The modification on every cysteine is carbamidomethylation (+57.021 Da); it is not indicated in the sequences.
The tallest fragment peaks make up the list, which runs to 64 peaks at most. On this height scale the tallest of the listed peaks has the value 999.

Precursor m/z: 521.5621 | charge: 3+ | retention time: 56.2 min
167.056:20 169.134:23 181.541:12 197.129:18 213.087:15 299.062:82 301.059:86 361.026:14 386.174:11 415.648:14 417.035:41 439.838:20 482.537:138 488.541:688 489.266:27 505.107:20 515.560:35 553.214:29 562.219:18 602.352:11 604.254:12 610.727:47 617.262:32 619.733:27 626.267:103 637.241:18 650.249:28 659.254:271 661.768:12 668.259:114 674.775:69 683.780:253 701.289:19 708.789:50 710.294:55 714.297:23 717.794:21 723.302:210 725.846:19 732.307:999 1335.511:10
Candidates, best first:
- VPDSTYEMIGGLDK with a calcium ion in place of two protons (+37.947 Da) (unlocalised) - 40%
Explained peaks: y5 (489.27) | y6 (602.35) | y11^2+ (626.27) | y12^2+ (683.78) | y13^2+ (732.31) | y13^3+ (488.54) | b2 (197.13) | y11-H2O^2+ (617.26) | y12-H2O^2+ (674.78) | y13-H2O^2+ (723.30) | a2 (169.13) | p-H2O^3+ (515.56) | internal PD (213.09)

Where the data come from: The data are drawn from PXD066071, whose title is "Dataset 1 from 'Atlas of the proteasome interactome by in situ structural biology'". The biological source of the sample is Homo sapiens. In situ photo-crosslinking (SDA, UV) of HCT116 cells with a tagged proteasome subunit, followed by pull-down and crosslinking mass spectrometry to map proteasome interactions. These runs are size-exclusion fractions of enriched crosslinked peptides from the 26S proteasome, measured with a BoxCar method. Experimental condition: treatment: in situ SDA crosslinking with UV; fraction: SEC fraction 9. The enzyme used for digestion was trypsin. Instrument = Orbitrap Eclipse.